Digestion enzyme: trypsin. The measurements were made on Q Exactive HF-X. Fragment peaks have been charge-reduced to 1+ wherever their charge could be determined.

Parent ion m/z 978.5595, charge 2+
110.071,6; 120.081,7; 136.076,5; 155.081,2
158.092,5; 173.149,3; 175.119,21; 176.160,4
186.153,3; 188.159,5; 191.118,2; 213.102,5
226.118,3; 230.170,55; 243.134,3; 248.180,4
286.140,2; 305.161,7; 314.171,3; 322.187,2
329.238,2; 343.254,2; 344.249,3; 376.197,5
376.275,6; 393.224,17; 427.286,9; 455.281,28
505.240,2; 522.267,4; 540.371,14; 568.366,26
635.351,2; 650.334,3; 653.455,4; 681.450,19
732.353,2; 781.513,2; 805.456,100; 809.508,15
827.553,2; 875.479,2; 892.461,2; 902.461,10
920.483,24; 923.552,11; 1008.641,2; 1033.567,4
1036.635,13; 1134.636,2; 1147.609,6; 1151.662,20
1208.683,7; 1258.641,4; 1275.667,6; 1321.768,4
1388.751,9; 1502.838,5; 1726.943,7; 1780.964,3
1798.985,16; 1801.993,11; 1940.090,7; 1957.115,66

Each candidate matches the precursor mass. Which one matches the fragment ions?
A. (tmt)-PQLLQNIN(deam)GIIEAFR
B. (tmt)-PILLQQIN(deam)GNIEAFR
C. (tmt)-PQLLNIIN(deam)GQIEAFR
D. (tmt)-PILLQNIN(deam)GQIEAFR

A, peptide (tmt)-PQLLQNIN(deam)GIIEAFR. b and y ion matches: 20 for A, 6 for B, 11 for C and 6 for D.

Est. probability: 99%
Labelled peaks: 805.456 -> y7, 230.170 -> cleaved tag, 455.281 -> b2, 568.366 -> b3, 920.483 -> y8, 175.119 -> y1, 1151.662 -> b8, 681.450 -> b4, 393.224 -> y3, 809.508 -> b5, 540.371 -> a3, 1036.635 -> b7, 923.552 -> b6, 427.286 -> a2, 1388.751 -> y12, 120.081 -> immonium F, 305.161 -> y2-NH3, 1208.683 -> b9, 1275.667 -> y11, 1147.609 -> y10, 158.092 -> y1-NH3, 376.197 -> y3-NH3, 522.267 -> y4, 653.455 -> a4, 1258.641 -> y11-NH3, 1033.567 -> y9, 1321.768 -> b10, 243.134 -> internal IE, 314.171 -> internal IEA, 1134.636 -> b8-NH3, 1008.641 -> a7, 635.351 -> y5, 286.140 -> internal IN(deam)G, 322.187 -> y2, 781.513 -> a5, 505.240 -> y4-NH3